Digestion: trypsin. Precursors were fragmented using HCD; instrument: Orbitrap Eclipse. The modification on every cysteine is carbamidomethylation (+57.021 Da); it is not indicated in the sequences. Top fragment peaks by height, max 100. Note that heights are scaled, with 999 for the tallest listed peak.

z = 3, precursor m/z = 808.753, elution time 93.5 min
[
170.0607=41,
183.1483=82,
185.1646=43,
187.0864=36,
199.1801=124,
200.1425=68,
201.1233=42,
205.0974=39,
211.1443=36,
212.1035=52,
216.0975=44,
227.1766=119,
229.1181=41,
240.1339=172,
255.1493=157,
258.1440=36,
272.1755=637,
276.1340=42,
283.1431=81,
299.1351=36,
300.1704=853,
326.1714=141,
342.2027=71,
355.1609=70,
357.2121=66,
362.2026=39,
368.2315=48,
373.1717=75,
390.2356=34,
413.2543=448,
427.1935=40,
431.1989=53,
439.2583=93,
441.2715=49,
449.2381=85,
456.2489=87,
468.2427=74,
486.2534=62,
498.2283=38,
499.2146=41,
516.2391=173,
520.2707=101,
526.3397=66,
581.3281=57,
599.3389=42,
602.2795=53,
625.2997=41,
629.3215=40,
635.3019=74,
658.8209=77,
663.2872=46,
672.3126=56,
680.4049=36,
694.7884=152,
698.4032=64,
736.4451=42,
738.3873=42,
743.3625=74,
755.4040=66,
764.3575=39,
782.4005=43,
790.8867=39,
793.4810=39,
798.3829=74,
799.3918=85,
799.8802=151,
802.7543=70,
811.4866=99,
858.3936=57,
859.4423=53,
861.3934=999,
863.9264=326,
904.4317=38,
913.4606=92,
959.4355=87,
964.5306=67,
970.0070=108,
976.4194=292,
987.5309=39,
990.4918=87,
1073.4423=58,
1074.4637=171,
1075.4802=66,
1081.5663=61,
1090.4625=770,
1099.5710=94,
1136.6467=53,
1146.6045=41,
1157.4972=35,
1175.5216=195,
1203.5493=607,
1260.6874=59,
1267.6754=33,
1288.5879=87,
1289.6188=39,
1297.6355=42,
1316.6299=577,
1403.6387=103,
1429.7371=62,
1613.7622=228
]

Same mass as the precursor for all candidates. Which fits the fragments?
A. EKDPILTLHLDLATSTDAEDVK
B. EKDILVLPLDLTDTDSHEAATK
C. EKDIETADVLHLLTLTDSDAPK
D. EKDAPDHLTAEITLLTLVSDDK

B
Matched b and y ions stand at 3 for A, 21 for B, 5 for C and 3 for D.

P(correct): 0.99
Explained peaks:
ion	m/z
y4	390.2356
y7	743.3625
y8	858.3936
y9	959.4355
y10	1074.4637
y11	1175.5216
y12	1288.5879
y13	1403.6387
y15	1613.7622
y16++	863.9264
y17++	913.4606
y18++	970.0070
b2	258.1440
b3	373.1717
b3++	187.0864
b4	486.2534
b5	599.3389
b5++	300.1704
b6	698.4032
b7	811.4866
b10	1136.6467
y11-H2O	1157.4972
y15-H2O++	798.3829
b2-H2O	240.1339
b3-H2O	355.1609
b4-H2O	468.2427
b5-H2O	581.3281
b6-H2O	680.4049
b7-H2O	793.4810
precursor-H2O+++	802.7543
int(PLD)	326.1714
int(DIL)	342.2027
int(KDI)	357.2121
int(DILV)	441.2715
Further peaks fit a co-eluting peptide: WLLLNDPEDASSGAK [z=2] - y4 362.2026, b3 413.2543, y6 520.2707, b4 526.3397, y7 635.3019, b6 755.4040, y9 861.3934, y10 976.4194, y11 1090.4625, y12 1203.5493, y13 1316.6299